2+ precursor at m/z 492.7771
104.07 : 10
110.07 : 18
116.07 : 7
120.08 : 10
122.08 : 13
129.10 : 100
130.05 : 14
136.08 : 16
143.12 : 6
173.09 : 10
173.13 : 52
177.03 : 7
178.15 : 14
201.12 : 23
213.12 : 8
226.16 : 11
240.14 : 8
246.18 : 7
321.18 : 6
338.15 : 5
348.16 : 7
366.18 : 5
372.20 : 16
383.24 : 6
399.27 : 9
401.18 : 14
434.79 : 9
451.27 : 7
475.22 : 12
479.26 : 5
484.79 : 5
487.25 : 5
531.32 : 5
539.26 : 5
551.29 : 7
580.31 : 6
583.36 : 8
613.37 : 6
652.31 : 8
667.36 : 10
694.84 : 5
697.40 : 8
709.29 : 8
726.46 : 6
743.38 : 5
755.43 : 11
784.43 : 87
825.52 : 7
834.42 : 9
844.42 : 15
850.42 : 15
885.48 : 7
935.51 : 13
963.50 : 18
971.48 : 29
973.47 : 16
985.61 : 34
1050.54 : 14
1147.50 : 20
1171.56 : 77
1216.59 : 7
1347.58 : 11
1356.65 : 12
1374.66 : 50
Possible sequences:
- SLSNSLHKV (confidence 75%)
- SLSQSVHVK (confidence 25%)
More than one sequence is compatible with the scan.
Observed mass: 983.540 Da
Fragment ions (top candidate):
110.07,immonium H
173.13,a2
201.12,b2
246.18,y2
383.24,y3
583.36,y5
697.40,y6
784.43,y7

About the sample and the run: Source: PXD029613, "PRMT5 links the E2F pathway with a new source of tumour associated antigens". Derived from Homo sapiens. Conditions of this sample: strain: HCT116; material: colon cancer cells. Was there a digestion step? No, the peptides were measured without protease treatment. Analysis was carried out on Orbitrap Fusion Lumos.